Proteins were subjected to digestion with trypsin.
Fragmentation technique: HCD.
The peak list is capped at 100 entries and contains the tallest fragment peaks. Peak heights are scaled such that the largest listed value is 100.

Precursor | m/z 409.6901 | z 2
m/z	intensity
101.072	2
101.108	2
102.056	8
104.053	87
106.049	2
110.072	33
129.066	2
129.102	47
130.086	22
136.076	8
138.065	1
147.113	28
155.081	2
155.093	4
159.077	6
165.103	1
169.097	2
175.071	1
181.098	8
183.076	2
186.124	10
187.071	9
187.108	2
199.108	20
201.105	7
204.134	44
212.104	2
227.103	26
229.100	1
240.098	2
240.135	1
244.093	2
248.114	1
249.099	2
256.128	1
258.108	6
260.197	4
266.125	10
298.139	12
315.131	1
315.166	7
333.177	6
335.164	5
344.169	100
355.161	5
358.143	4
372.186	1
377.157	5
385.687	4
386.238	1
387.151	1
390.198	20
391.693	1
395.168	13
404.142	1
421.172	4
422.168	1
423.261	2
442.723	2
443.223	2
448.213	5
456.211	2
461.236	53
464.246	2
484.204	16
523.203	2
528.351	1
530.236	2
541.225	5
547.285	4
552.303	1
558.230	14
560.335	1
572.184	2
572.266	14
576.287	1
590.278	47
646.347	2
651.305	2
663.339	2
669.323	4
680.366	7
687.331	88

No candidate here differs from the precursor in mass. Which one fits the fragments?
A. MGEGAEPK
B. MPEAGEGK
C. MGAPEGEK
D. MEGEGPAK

Best fit: B
Matched ions (b and y): 3 for A, 10 for B, 4 for C and 3 for D.

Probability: 99%
Explained peaks: 101.072 -> internal-AG-28; 101.108 -> imm K; 102.056 -> imm E; 104.053 -> imm M; 129.066 -> internal-AG; 129.102 -> y1-18; 130.086 -> y1-17; 147.113 -> y1; 159.077 -> internal-GE-28; 186.124 -> y2-18; 187.071 -> internal-GE; 187.108 -> y2-17; 199.108 -> internal-PE-28; 201.105 -> a2; 204.134 -> y2; 227.103 -> internal-PE; 229.100 -> b2; 240.098 -> internal-EAG-18; 244.093 -> internal-GEG; 258.108 -> internal-EAG; 298.139 -> internal-PEA; 315.131 -> internal-AGEG; 315.166 -> y3-18; 333.177 -> y3; 335.164 -> y7-18^2+; 344.169 -> y7^2+; 355.161 -> internal-PEAG; 358.143 -> b3; 372.186 -> y4-18; 387.151 -> internal-EAGE; 390.198 -> y4; 443.223 -> y5-18; 461.236 -> y5; 484.204 -> internal-PEAGE; 541.225 -> internal-PEAGEG; 572.266 -> y6-18; 590.278 -> y6; 669.323 -> y7-18; 687.331 -> y7